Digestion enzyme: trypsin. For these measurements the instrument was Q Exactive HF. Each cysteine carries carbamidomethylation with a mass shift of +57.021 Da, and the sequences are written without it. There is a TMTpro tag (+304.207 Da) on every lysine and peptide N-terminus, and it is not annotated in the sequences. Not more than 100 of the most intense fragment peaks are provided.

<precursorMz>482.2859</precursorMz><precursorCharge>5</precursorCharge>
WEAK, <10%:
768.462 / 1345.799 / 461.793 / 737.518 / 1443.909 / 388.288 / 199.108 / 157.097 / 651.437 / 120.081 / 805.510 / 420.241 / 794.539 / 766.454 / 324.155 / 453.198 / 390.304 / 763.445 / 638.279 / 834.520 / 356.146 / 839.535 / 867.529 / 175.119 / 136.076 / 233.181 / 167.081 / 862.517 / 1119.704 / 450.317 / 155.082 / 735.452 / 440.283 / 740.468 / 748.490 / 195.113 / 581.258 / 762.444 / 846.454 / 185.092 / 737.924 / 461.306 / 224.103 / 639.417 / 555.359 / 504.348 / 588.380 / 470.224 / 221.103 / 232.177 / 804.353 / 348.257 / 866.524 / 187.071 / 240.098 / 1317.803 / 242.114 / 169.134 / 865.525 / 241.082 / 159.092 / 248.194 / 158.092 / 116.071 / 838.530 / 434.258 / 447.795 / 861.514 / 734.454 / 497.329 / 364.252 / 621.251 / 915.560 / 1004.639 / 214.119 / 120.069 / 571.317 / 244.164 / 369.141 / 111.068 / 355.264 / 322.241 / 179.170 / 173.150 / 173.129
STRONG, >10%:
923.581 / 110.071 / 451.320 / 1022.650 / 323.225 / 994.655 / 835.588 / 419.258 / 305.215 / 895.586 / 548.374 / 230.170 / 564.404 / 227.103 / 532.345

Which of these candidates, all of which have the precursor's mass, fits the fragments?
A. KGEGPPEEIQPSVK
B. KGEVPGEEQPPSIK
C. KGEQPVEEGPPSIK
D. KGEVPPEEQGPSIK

Which one? D, KGEVPPEEQGPSIK.

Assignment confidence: firm
Peak annotations: 224.10: int GPS-H2O, 242.11: int GPS, 305.22: whole tag, 324.16: int PPE, 356.15: int PEE, 451.32: y1, 453.20: int PPEE, 564.40: y2, 581.26: int PPEEQ, 638.28: int PPEEQG, 651.44: y3, 737.52: b1, 737.92: b8²⁺, 748.49: y4, 794.54: b2, 805.51: y5, 895.59: a3, 915.56: y6-H2O, 923.58: b3, 994.66: a4, 1004.64: b4-H2O, 1022.65: b4, 1119.70: b5, 1317.80: a7, 1345.80: b7